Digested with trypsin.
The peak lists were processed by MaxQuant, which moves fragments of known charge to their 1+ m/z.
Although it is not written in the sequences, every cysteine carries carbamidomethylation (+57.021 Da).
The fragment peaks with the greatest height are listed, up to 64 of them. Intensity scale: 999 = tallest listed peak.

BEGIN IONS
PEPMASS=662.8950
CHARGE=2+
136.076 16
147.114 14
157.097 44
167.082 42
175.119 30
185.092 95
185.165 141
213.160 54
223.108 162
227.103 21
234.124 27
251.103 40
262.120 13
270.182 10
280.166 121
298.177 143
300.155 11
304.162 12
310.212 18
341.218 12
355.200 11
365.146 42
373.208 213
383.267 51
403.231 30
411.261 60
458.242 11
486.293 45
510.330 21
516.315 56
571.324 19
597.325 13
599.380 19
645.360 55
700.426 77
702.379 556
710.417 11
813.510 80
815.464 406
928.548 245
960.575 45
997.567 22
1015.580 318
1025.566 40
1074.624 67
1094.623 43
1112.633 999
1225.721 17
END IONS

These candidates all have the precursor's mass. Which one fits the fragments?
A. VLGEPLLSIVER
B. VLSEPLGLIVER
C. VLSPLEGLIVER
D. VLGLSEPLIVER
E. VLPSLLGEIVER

VLPSLLGEIVER, listed as E.

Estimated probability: 0.99
Assignments: 175.119 -> y(1), 304.162 -> y(2), 403.231 -> y(3), 516.315 -> y(4), 645.360 -> y(5), 702.379 -> y(6), 815.464 -> y(7), 928.548 -> y(8), 1015.580 -> y(9), 1112.633 -> y(10), 1225.721 -> y(11), 213.160 -> b(2), 310.212 -> b(3), 510.330 -> b(5), 997.567 -> y(9)-H2O, 1094.623 -> y(10)-H2O, 185.165 -> a(2), 157.097 -> PS-CO internal, 167.082 -> PS-H2O internal, 185.092 -> PS internal, 280.166 -> LPS-H2O internal, 298.177 -> LPS internal, 300.155 -> LGE internal, 411.261 -> LPSL internal, 597.325 -> PSLLGE internal